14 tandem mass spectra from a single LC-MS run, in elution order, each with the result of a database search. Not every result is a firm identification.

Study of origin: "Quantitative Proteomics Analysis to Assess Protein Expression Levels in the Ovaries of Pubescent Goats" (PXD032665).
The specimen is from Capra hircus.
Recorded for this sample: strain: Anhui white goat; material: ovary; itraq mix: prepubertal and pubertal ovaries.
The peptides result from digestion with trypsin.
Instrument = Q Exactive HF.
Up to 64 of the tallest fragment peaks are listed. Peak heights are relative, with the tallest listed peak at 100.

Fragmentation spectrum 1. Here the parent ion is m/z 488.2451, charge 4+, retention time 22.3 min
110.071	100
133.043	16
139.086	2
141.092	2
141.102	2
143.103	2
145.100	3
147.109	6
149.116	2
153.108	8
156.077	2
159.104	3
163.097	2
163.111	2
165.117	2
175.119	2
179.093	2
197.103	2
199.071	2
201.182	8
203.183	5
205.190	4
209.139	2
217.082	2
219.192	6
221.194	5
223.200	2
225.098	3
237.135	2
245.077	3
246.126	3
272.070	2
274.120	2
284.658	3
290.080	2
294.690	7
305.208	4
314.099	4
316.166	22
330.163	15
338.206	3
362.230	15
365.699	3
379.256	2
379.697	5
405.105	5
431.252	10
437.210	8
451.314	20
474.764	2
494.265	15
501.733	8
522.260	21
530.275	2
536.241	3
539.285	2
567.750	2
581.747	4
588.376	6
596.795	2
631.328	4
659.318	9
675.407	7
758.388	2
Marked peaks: 110.07 is Imm-H | 133.04 is Imm-C(cam) | 197.10 is int(SH-CO) | 209.14 is int(HV-CO) | 217.08 is int(N[Deamidated]E-CO) | 225.10 is int(SH) | 237.14 is int(HV) | 245.08 is int(N[Deamidated]E) | 246.13 is int(C[Carbamidomethyl]L-CO) | 272.07 is int(EC[Carbamidomethyl]-H2O) | 274.12 is int(C[Carbamidomethyl]L) | 290.08 is int(EC[Carbamidomethyl]) | 294.69 is y2^2 | 305.21 is whole tag | 330.16 is b3^2 | 338.21 is y3^2 | 362.23 is b1 | 379.70 is b4^2 | 405.11 is int(N[Deamidated]EC[Carbamidomethyl]) | 437.21 is b5^2 | 451.31 is y1 | 474.76 is y5^2 | 494.27 is a2 | 501.73 is b6^2 | 522.26 is b2 | 530.28 is y6-H2O^2 | 539.29 is y6^2 | 581.75 is b7^2 | 588.38 is y2 | 596.80 is y7^2 | 631.33 is a3 | 659.32 is b3 | 675.41 is y3 | 758.39 is b4
ID: [iTRAQ8plex]-GC[Carbamidomethyl]HVN[Deamidated]EC[Carbamidomethyl]LSHK[iTRAQ8plex] (99%)

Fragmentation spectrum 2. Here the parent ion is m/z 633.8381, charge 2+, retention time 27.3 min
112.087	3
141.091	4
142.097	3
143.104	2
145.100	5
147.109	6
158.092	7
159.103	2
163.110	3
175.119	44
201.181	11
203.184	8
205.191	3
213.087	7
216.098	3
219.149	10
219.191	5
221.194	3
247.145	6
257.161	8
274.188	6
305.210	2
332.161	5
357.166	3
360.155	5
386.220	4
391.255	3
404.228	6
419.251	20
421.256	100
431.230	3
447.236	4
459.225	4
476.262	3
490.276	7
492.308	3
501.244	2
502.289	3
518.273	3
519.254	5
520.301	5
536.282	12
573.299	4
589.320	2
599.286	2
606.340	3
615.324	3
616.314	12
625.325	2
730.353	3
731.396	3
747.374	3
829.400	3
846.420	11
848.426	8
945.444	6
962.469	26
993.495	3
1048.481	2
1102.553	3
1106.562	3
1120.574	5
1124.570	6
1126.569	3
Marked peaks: 112.09 is Imm-R-NH3 | 158.09 is y1-NH3 | 175.12 is y1 | 213.09 is int(PN[Deamidated]) | 216.10 is int(TN) | 219.15 is int(FV-CO) | 247.15 is int(FV) | 257.16 is y2-NH3 | 274.19 is y2 | 305.21 is whole tag | 360.16 is int(PN[Deamidated]F) | 391.26 is a1 | 404.23 is y3-NH3 | 419.25 is b1 | 421.26 is y3 | 459.23 is int(PN[Deamidated]FV) | 492.31 is a2 | 502.29 is b2-H2O | 518.27 is y4-H2O | 519.25 is y4-NH3 | 520.30 is b2 | 536.28 is y4 | 606.34 is a3 | 616.31 is y5-NH3 | 625.33 is prec-NH3^2 | 730.35 is y6-NH3 | 731.40 is b4 | 747.37 is y6 | 829.40 is b5-NH3 | 846.42 is b5 | 848.43 is y7 | 993.50 is b6
ID: [iTRAQ8plex]-NTNPN[Deamidated]FVR (99%)

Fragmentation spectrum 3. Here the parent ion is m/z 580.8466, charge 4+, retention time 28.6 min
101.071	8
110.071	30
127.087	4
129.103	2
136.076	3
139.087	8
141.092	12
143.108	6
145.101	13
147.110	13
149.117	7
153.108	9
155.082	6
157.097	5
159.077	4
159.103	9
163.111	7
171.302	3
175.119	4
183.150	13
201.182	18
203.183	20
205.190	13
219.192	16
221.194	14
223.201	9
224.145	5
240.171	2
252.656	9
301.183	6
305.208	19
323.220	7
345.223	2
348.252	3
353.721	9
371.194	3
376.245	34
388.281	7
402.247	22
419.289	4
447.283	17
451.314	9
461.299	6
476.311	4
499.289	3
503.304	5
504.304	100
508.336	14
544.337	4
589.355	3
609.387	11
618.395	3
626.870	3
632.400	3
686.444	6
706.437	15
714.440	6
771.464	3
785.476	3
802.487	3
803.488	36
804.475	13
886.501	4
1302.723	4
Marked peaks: 101.07 is Imm-Q | 127.09 is int(GP-CO) | 155.08 is int(GP) | 159.08 is int(TG) | 305.21 is whole tag | 348.25 is a1 | 353.72 is y4^2 | 376.25 is b1 | 402.25 is y5^2 | 419.29 is a2 | 447.28 is b2 | 451.31 is y1 | 476.31 is a3 | 504.30 is b3 | 508.34 is y2 | 609.39 is y3 | 618.40 is y6^2 | 632.40 is int(AQK[iTRAQ8plex]) | 686.44 is a5 | 706.44 is y4 | 714.44 is b5 | 771.46 is b6 | 785.48 is y5-H2O | 803.49 is y5
ID: [iTRAQ8plex]-AAGPIGN[Deamidated]AQK[iTRAQ8plex]PPTGK[iTRAQ8plex] (90%)

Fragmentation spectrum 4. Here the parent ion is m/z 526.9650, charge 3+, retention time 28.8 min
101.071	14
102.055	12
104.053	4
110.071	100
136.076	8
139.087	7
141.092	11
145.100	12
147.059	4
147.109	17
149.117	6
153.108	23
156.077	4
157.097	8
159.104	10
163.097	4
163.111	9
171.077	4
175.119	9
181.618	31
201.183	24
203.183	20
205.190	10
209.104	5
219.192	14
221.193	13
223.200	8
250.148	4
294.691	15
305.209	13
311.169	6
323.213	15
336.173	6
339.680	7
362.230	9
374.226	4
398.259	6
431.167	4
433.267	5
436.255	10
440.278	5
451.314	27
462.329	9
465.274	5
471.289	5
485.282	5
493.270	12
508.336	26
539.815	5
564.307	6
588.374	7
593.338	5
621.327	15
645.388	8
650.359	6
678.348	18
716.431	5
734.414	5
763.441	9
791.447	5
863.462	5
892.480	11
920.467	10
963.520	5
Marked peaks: nothing assigned
ID: no peptide assigned

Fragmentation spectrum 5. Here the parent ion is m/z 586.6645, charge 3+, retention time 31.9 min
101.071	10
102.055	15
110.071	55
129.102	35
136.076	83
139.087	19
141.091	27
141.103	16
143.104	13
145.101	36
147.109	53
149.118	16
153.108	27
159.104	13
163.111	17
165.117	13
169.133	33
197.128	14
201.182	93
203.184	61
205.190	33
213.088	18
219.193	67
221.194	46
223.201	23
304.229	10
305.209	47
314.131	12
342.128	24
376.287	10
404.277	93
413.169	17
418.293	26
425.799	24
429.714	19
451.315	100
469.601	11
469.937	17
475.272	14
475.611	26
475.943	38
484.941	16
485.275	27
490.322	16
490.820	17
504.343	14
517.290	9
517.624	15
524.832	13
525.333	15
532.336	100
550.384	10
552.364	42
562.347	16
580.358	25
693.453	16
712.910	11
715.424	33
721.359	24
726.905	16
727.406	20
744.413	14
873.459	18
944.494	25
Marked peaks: 101.07 is Imm-Q | 102.06 is Imm-E | 136.08 is Imm-Y | 305.21 is whole tag | 342.13 is int(PN[Deamidated]E) | 376.29 is a1 | 404.28 is b1 | 451.32 is y1 | 504.34 is a2 | 532.34 is b2 | 552.36 is y2 | 715.42 is y3 | 744.41 is b4 | 873.46 is b5 | 944.49 is b6
ID: [iTRAQ8plex]-VQPN[Deamidated]EAVYTK[iTRAQ8plex] (95%)

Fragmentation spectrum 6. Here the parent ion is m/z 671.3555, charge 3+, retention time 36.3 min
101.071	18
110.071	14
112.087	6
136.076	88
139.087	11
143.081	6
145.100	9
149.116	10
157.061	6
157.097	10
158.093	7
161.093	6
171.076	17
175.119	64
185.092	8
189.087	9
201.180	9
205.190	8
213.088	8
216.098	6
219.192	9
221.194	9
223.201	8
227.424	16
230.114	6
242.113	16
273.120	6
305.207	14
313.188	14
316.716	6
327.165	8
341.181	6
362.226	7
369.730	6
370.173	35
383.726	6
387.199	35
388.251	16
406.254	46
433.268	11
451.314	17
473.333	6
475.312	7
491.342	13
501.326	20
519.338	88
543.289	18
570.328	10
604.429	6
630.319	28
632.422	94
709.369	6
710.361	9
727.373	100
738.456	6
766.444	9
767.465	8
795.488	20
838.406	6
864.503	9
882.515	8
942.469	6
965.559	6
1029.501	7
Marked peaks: 101.07 is Imm-Q | 112.09 is Imm-R-NH3 | 136.08 is Imm-Y | 157.10 is int(GV) | 158.09 is y1-NH3 | 161.09 is int(ST-CO) | 171.08 is int(ST-H2O) | 175.12 is y1 | 185.09 is int(PS) | 189.09 is int(ST) | 213.09 is int(PD) | 216.10 is int(SQ) | 242.11 is int(PSG) | 273.12 is y2-NH3 | 341.18 is int(PSGV) | 370.17 is y3-NH3 | 387.20 is y3 | 406.25 is b1 | 491.34 is a2 | 501.33 is b2-H2O | 519.34 is b2 | 543.29 is y5 | 604.43 is a3 | 630.32 is y6 | 632.42 is b3 | 709.37 is y7-H2O | 710.36 is y7-NH3 | 727.37 is y7 | 795.49 is b4 | 838.41 is y8-NH3 | 864.50 is b5-H2O | 882.52 is b5 | 942.47 is y9 | 965.56 is b6-H2O | 1029.50 is y10
ID: [iTRAQ8plex]-TIIYSTSSQPSGVPDR (75%)

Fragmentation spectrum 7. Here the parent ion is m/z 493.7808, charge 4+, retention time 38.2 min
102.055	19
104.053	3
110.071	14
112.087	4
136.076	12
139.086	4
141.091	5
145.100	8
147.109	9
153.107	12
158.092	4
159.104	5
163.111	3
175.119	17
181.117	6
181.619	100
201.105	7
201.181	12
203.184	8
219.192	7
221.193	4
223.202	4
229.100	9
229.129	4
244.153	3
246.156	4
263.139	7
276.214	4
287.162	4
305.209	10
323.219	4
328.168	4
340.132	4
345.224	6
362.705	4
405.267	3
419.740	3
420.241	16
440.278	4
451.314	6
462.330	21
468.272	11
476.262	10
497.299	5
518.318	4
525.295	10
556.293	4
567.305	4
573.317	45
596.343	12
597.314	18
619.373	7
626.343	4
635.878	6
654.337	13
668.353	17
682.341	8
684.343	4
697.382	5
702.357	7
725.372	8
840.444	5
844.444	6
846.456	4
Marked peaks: 102.06 is Imm-E | 104.05 is Imm-M | 112.09 is Imm-R-NH3 | 136.08 is Imm-Y | 158.09 is y1-NH3 | 175.12 is y1 | 229.13 is y2-NH3 | 246.16 is y2 | 287.16 is y5^2 | 305.21 is whole tag | 328.17 is int(PMV) | 345.22 is y3 | 440.28 is a1 | 468.27 is b1 | 476.26 is y4 | 556.29 is y5-NH3 | 573.32 is y5 | 626.34 is a2 | 635.88 is b5^2 | 654.34 is b2 | 684.34 is y6-H2O | 697.38 is a3 | 702.36 is y6 | 725.37 is b3
ID: [iTRAQ8plex]-YE[Carbamidomethyl]ALK[iTRAQ8plex]EPMVAR (65%)

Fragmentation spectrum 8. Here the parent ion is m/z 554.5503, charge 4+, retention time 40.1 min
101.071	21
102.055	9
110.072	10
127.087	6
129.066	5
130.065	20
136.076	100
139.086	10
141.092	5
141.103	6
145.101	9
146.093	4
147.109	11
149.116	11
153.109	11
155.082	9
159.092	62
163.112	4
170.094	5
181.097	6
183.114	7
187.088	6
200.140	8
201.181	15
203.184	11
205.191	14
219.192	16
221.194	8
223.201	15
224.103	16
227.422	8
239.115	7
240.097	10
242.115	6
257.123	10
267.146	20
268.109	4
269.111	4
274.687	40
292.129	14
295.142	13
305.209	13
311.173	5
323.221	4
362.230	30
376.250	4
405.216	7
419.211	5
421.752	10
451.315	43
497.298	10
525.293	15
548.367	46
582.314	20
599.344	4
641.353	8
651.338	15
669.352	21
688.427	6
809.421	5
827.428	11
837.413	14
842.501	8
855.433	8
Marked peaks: 101.07 is Imm-Q | 127.09 is int(PG-CO) | 136.08 is Imm-Y | 155.08 is int(PG) | 159.09 is Imm-W | 224.10 is int(PGS[Dehydrated]) | 257.12 is int(QQ) | 274.69 is y2^2 | 292.13 is int(YQ) | 305.21 is whole tag | 362.23 is b1 | 421.75 is y6^2 | 451.32 is y1 | 497.30 is a2 | 525.29 is b2 | 548.37 is y2 | 582.31 is b3 | 599.34 is y9^2 | 641.35 is a4 | 651.34 is b4-H2O | 669.35 is b4 | 688.43 is y4 | 837.41 is b5-H2O | 842.50 is y6
ID: [iTRAQ8plex]-GYGSWYQQVPGS[Dehydrated]APK[iTRAQ8plex] (85%)

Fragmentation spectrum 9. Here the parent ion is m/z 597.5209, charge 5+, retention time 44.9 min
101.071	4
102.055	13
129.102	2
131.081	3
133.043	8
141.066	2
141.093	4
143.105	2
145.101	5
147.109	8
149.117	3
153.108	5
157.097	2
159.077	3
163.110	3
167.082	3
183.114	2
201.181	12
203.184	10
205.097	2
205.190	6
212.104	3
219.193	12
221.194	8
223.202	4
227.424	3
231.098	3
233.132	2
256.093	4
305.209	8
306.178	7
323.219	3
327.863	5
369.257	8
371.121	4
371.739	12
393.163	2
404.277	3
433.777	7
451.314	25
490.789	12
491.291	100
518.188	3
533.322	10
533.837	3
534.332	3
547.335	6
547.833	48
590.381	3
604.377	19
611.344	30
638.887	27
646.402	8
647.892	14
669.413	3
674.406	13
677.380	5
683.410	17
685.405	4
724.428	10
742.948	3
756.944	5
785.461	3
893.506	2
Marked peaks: 101.07 is Imm-Q | 102.06 is Imm-E | 131.08 is int(SA-CO) | 133.04 is Imm-C(cam) | 141.07 is int(SA-H2O) | 159.08 is int(SA) | 205.10 is int(FG) | 231.10 is int(TE) | 305.21 is whole tag | 306.18 is y2^2 | 369.26 is b1^2 | 433.78 is b2^2 | 451.31 is y1 | 491.29 is b3^2 | 547.83 is b4^2 | 604.38 is b5^2 | 611.34 is y2 | 638.89 is b6-H2O^2 | 647.89 is b6^2 | 674.41 is b7-H2O^2 | 683.41 is b7^2 | 724.43 is y3 | 756.94 is b8^2 | 785.46 is b9^2
ID: [iTRAQ8plex]-K[iTRAQ8plex]EDLISAFGTDDQTEIC[Carbamidomethyl]K[iTRAQ8plex] isolated at M+1 (95%)

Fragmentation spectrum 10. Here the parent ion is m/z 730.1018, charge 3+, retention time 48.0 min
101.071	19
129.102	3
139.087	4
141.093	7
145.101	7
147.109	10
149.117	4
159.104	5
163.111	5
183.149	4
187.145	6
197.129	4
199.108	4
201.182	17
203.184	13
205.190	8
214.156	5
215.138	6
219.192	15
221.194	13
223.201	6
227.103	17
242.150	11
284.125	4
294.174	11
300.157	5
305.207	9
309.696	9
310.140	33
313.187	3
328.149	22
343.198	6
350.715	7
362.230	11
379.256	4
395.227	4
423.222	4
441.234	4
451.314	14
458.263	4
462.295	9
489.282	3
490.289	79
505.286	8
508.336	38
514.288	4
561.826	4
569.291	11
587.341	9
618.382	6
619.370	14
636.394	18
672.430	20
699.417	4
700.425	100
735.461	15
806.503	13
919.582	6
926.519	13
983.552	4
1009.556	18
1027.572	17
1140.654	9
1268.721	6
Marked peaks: 101.07 is Imm-Q | 187.15 is int(TL-CO) | 197.13 is int(TL-H2O) | 199.11 is int(PE-CO) | 215.14 is int(TL) | 227.10 is int(PE) | 242.15 is int(LQ) | 310.14 is int(PET-H2O) | 313.19 is int(QLA) | 328.15 is int(PET) | 343.20 is int(TLQ) | 362.23 is b1 | 441.23 is int(LPET) | 451.31 is y1 | 462.30 is a2 | 490.29 is b2 | 508.34 is y2 | 569.29 is int(PETLQ) | 587.34 is b3 | 618.38 is y3-H2O | 619.37 is y3-NH3 | 636.39 is y3 | 672.43 is a4 | 700.43 is b4 | 735.46 is y4 | 806.50 is y5 | 919.58 is y6 | 926.52 is b6 | 1009.56 is b7-H2O | 1027.57 is b7 | 1140.65 is b8 | 1268.72 is b9
ID: [iTRAQ8plex]-GQPLPETLQLAVQGK[iTRAQ8plex] isolated at M+1 (99%)

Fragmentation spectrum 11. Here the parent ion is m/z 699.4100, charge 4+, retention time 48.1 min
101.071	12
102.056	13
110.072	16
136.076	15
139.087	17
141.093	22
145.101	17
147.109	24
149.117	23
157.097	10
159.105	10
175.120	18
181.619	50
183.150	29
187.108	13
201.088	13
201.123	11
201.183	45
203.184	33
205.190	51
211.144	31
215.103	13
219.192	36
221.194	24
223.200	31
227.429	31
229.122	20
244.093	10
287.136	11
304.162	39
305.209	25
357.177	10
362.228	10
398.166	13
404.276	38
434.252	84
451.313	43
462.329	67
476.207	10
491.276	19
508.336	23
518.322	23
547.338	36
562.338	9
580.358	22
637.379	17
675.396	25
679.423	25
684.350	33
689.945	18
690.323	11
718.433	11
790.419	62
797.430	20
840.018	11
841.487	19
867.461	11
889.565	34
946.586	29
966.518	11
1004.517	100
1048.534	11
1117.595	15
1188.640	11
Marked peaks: 101.07 is Imm-Q | 102.06 is Imm-E | 305.21 is whole tag | 357.18 is int(LQD) | 434.25 is b1 | 451.31 is y1 | 547.34 is b2 | 580.36 is y2 | 675.40 is b3 | 679.42 is y3 | 718.43 is int(E[Carbamidomethyl]VK[iTRAQ8plex]) | 790.42 is b4 | 889.57 is y5 | 1004.52 is b6 | 1117.60 is b7 | 1188.64 is b8
ID: [iTRAQ8plex]-ELQDVDLAE[Carbamidomethyl]VK[iTRAQ8plex]PLVEK[iTRAQ8plex] (40%); [iTRAQ8plex]-ELQDVDLAEVK[iTRAQ8plex]PLVE[Carbamidomethyl]K[iTRAQ8plex] (10%)

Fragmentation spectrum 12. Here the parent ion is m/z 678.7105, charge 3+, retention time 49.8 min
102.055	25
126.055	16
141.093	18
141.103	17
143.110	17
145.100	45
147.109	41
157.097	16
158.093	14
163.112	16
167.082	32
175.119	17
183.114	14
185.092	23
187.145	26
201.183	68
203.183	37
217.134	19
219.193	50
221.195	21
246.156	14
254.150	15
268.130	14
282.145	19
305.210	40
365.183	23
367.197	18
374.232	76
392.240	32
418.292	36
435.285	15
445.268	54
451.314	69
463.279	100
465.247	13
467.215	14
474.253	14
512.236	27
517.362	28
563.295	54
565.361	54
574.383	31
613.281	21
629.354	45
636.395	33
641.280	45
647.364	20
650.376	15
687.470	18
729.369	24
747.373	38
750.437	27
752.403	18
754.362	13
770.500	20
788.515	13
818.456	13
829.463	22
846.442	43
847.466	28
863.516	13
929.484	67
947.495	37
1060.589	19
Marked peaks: 102.06 is Imm-E | 158.09 is y1-NH3 | 175.12 is y1 | 246.16 is y2 | 305.21 is whole tag | 418.29 is b1 | 517.36 is b2 | 574.38 is b3 | 687.47 is b4 | 770.50 is b5-H2O | 788.52 is b5
ID: [iTRAQ8plex]-LVGLTLASQDQVEEAR isolated at M+1 (70%); [iTRAQ8plex]-SAGSPPASVGTTGSLTLAR (10%)

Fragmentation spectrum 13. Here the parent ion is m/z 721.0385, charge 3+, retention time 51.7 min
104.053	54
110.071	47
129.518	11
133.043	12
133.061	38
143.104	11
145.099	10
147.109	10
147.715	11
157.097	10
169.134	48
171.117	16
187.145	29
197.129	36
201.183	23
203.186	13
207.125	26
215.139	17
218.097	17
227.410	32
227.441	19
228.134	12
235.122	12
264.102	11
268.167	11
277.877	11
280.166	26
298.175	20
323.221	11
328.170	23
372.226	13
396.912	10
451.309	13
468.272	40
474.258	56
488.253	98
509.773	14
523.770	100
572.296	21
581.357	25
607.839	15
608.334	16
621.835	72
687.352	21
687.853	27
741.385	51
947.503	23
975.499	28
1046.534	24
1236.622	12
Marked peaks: 104.05 is Imm-M | 110.07 is Imm-H | 133.04 is Imm-C(cam) | 133.06 is y1 | 169.13 is int(PV-CO) | 187.15 is int(TL-CO) | 197.13 is int(PV) | 215.14 is int(TL) | 228.13 is int(LN) | 264.10 is y2 | 268.17 is int(APV) | 280.17 is int(PVT-H2O) | 298.18 is int(PVT) | 328.17 is int(PVM) | 468.27 is b1 | 488.25 is b5^2 | 523.77 is b6^2 | 572.30 is b7^2 | 581.36 is b2 | 621.84 is b8^2 | 687.35 is b9^2 | 687.85 is b9^2+i | 741.39 is b3 | 947.50 is a5 | 975.50 is b5 | 1046.53 is b6
ID: [iTRAQ8plex]-YIC[Carbamidomethyl]PHAPVMPVTLNMN (99%)

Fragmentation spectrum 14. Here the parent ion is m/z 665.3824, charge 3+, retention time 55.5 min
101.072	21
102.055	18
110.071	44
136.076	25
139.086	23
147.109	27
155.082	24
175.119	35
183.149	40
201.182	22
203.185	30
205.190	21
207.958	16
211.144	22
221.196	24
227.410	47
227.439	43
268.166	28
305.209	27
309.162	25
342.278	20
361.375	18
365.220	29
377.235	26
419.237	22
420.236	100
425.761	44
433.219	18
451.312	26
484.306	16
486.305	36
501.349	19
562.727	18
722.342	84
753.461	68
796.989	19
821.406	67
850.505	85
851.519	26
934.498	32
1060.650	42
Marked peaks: 101.07 is Imm-Q | 155.08 is int(PG) | 175.12 is y1 | 183.15 is int(LP-CO) | 211.14 is int(LP) | 268.17 is int(PGL) | 365.22 is int(LPPG) | 377.24 is y7^2 | 420.24 is b1 | 425.76 is y8^2 | 486.31 is y4 | 722.34 is b3 | 753.46 is y7 | 821.41 is b4 | 850.51 is y8 | 934.50 is b5 | 1060.65 is y10
ID: [iTRAQ8plex]-DC[Propionamide]QVLPLPPGLPLTR (75%)